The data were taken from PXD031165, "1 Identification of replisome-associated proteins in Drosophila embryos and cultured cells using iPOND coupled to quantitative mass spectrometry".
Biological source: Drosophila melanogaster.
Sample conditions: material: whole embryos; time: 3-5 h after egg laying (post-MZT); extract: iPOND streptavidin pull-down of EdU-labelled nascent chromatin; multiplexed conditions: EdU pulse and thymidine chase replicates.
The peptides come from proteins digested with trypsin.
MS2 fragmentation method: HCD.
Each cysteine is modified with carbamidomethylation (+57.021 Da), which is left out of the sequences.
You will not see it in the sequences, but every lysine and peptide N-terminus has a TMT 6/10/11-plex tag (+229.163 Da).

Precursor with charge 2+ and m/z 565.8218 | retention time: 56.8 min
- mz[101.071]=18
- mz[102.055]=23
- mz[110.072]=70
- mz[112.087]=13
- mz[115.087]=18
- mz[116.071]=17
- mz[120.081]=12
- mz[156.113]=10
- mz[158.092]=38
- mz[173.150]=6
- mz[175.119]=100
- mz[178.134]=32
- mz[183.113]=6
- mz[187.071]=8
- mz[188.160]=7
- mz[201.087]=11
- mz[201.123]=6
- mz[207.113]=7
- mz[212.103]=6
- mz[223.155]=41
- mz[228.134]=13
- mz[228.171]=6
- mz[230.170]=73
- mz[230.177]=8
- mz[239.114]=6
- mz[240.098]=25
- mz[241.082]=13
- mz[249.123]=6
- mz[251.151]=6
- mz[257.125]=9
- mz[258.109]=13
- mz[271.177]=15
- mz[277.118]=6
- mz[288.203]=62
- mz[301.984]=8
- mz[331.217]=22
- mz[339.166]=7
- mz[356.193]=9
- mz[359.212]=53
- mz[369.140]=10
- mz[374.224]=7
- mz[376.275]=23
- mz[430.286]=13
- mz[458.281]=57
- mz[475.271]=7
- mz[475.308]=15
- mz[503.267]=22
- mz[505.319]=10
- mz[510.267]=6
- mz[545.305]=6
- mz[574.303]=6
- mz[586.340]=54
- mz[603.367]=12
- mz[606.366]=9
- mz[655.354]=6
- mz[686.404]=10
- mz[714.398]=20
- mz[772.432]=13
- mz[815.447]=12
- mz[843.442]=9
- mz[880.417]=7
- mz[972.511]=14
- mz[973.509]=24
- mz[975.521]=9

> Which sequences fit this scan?
EVQQELR (firm, 99%)

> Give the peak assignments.
101.071 [immonium Q], 102.055 [immonium E], 112.087 [immonium R-NH3], 158.092 [y1-NH3], 175.119 [y1], 230.170 [whole tag], 271.177 [y2-NH3], 288.203 [y2], 331.217 [a1], 356.193 [int(VQQ)], 359.212 [b1], 430.286 [a2], 458.281 [b2], 545.305 [y4], 586.340 [b3], 655.354 [y5-H2O], 686.404 [a4], 714.398 [b4], 772.432 [y6], 815.447 [a5], 843.442 [b5]

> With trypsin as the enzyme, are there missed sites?
No missed sites.

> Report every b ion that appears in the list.
b1, b2, b3, b4 and b5.

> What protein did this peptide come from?
FI19420p1 (Dmel\CG1737, Q9VZ00), residues 48 to 54; number of other genes with the same peptide: 1.